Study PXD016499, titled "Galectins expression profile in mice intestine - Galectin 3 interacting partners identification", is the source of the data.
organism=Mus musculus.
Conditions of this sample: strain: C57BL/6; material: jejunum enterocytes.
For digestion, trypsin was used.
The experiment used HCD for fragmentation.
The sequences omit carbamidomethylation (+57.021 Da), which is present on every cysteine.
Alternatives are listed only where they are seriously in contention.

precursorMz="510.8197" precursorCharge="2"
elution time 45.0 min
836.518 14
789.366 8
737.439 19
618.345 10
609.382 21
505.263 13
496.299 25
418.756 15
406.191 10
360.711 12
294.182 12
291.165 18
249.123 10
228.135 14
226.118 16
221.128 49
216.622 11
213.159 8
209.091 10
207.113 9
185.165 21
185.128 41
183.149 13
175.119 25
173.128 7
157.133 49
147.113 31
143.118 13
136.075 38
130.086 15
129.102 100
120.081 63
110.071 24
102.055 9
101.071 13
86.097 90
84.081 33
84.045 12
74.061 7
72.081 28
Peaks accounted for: 175.119 (y1+); 496.299 (y4+); 609.382 (y5+); 737.439 (y6+); 418.756 (y7++); 185.128 (b2+); 360.711 (y6-NH3++); 157.133 (a2+); 72.081 (Imm-V); 84.045 (Imm-Q-NH3); 86.097 (Imm-L/I); 101.071 (Imm-Q); 110.071 (Imm-H)
ID: ALVQLHLAR [near certain]
Modified residues: none; Chemical formula: C46H81N15O11; Mass error: +0.8 ppm; Backbone bonds with an ion: 5 of 8; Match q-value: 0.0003; Measured neutral mass: 1019.625 Da; Order taken from the database: A1-L2, H6-A8
Likely co-fragmented peptide: DKPLKDVIIVDSGK/3 at m/z 509.63, with 147.113 (y1+); 291.165 (y3+); 406.191 (y4+); 505.263 (y5+); 618.345 (y6+)